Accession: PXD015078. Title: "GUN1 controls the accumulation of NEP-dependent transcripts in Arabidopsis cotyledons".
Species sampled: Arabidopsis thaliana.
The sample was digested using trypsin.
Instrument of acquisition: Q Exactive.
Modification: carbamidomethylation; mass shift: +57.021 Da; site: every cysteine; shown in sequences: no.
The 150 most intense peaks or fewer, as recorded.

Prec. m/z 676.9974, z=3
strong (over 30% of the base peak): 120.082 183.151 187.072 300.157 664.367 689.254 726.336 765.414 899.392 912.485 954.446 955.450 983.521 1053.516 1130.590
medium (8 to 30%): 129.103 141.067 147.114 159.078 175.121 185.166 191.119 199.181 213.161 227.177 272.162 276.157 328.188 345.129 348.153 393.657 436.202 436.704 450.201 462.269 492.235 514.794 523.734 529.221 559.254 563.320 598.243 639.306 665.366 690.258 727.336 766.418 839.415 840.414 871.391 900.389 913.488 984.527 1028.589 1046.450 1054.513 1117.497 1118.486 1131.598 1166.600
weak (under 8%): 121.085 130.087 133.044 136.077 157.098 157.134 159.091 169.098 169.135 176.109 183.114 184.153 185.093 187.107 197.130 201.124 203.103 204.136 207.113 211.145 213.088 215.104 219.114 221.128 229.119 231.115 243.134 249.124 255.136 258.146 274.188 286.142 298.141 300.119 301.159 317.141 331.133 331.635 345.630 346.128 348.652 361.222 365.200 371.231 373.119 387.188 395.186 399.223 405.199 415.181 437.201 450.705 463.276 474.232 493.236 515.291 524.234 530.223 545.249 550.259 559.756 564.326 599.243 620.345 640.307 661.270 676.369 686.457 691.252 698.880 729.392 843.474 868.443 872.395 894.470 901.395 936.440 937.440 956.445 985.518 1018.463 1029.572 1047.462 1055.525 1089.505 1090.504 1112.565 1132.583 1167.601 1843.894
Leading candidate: CRPDCPIFAFTTTTSVR
Reliability: 0.99
Other possibilities: none
Modifications: only the fixed ones; Molecular formula: C87H137N25O27S2; Theoretical neutral mass: 2027.9557 Da; Error: +7.2 ppm; Explained intensity: 46%; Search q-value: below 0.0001; Order not fixed by the main ion series: C1-R2, P3-D4
Interpreted peaks:
y1	175.121
y2	274.188
y3	361.222
y4	462.269
y5	563.320
y6	664.367
y7	765.414
y8	912.485
y9	983.521
y10	1130.590
b2	317.141
b4	529.221
b5	689.254
b5^2	345.129
b6^2	393.657
b7	899.392
b7^2	450.201
b8^2	523.734
b9	1117.497
b9^2	559.254
y8-18	894.470
a1	133.044
a7	871.391
a9	1089.505
SV-18 internal	169.098
PI-28 internal	183.151
PD-28 internal	185.093
SV internal	187.107
FA-28 internal	191.119
TT internal	203.103
PI internal	211.145
PD internal	213.088
FA internal	219.114
FT-28 internal	221.128
FT-18 internal	231.115
FT internal	249.124
PDC internal	373.119
TTTT internal	405.199
immonium F	120.082
immonium F 13C	121.085
PI-28 internal 13C	184.153
b5^2 13C	345.630
b7^2 13C	450.705
y4 13C	463.276
b8^2 13C	524.234
b4 13C	530.223
b9^2 13C	559.756
y5 13C	564.326
y6 13C	665.366
b5 13C	690.258
y7 13C	766.418
a7 13C	872.395
b7 13C	900.389
b7 13C2	901.395
y8 13C	913.488
y9 13C	984.527
a9 13C	1090.504
y10 13C	1131.598